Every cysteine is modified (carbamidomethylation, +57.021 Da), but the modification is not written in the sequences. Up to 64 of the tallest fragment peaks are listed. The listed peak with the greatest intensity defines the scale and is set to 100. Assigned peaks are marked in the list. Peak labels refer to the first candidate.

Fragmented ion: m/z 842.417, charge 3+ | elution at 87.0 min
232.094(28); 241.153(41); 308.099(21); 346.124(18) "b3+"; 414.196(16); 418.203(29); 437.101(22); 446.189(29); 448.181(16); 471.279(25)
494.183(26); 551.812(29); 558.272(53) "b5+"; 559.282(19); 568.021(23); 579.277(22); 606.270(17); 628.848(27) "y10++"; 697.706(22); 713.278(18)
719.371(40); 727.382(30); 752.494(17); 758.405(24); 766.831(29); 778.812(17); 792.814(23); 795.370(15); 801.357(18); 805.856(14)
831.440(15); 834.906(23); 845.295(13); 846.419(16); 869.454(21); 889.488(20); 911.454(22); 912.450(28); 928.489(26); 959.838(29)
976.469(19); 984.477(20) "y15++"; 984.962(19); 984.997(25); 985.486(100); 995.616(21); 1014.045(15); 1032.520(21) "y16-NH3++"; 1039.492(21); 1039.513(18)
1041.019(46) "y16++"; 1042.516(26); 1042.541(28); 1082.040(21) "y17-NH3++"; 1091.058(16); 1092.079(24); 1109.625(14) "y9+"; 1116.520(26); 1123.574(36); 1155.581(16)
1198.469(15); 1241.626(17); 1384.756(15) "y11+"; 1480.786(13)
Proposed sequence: DTEVLFCFEQFDELTLLHLR (confidence 0.90)
Chemical formula: C115H173N27O35S | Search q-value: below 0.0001 | Protein match: Heat shock protein 75 kDa, mitochondrial (TRAP1, Q12931) | Taxon: Homo sapiens | Observed mass: 2524.229 Da | Residues the ladder does not order: D1-E3, F6-E9, D12-R20

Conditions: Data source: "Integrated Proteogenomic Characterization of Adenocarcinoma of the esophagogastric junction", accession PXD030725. The sample under study is from Homo sapiens. Sample conditions: material: esophagogastric junction tissue. The proteins had been digested by trypsin. The instrument in this experiment was autoflex.